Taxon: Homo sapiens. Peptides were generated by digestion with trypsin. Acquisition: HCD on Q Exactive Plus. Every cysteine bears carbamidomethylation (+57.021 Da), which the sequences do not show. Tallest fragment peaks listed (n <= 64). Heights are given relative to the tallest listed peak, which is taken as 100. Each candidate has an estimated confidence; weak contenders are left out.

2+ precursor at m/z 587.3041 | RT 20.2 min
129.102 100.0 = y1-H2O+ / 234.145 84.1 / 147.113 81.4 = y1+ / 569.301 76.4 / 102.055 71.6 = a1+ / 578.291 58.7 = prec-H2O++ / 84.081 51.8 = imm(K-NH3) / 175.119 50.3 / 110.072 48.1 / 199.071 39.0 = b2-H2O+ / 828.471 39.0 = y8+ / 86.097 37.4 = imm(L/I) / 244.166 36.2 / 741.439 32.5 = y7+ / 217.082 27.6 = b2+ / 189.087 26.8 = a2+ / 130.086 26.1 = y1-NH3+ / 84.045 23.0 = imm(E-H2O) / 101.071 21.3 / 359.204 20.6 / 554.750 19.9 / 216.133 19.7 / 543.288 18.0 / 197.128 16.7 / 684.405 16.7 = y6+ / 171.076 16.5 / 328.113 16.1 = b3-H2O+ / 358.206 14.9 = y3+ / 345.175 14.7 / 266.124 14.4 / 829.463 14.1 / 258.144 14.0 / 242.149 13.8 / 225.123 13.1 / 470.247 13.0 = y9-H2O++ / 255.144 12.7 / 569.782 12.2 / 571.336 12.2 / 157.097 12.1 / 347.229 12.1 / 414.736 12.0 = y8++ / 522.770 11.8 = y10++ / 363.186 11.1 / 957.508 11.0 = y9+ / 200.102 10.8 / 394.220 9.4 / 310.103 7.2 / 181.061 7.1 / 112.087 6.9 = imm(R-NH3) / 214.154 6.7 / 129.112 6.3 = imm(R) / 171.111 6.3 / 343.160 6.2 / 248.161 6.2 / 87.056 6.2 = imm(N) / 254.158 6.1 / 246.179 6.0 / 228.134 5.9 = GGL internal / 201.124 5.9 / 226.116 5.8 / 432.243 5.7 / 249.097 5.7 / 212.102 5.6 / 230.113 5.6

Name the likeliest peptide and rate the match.
1. ESESGGLRPNK, probability 90%

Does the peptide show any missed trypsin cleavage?
It has none.

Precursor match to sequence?
Theoretical m/z = 587.2966, thus error = +12.8 ppm.

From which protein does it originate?
Mediator of RNA polymerase II transcription subunit 8 (MED8, Q96G25), residues 160 to 170.